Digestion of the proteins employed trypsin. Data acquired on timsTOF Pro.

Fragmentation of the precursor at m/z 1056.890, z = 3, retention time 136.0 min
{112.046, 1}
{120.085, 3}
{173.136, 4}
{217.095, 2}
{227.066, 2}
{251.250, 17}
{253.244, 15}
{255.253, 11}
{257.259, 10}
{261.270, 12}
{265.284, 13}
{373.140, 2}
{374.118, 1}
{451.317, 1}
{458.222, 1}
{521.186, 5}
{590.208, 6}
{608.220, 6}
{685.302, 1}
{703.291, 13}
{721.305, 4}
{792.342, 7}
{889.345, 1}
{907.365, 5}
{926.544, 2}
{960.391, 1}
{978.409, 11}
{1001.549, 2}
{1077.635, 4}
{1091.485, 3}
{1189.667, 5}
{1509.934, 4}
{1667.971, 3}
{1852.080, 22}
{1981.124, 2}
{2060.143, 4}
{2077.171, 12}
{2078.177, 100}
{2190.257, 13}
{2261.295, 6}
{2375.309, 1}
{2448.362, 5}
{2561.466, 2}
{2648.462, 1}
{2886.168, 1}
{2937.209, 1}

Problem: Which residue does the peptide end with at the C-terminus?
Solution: Residue: lysine (K).

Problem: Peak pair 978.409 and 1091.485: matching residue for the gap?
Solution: Subtraction gives 113.076, which matches the residue mass of leucine or isoleucine (L/I) (113.084).

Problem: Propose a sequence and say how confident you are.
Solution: [Acetyl]-SDEFSLADALPEPSSAK[TMTpro]PSAVSNAK[TMTpro]
Estimated confidence: firm, 99%
Lower-ranked matches: nothing close

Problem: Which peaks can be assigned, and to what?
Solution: 227.07: b2-H2O+; 374.12: b3+; 451.32: y1+; 521.19: b4+; 590.21: b5-H2O+; 608.22: b5+; 703.29: b6-H2O+; 721.31: b6+; 792.34: b7+; 889.35: b8-H2O+; 907.37: b8+; 926.54: y13++; 960.39: b9-H2O+; 978.41: b9+; 1077.64: y8+; 1091.49: b10+; 1509.93: y9+; 1667.97: y11+; 1852.08: y13+; 1981.12: y14+; 2060.14: y15-H2O+; 2078.18: y15+; 2448.36: y19+; 2561.47: y20+; 2648.46: y21+

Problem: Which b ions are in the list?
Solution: b3, b4, b5, b6, b7, b8, b9 and b10.

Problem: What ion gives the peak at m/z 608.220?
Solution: For m/z 608.220, the assignment is b5+: the first 5 residues (SDEFS), charge 1+.

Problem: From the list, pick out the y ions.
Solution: y1, y8, y9, y11, y13, y14, y15, y19, y20 and y21.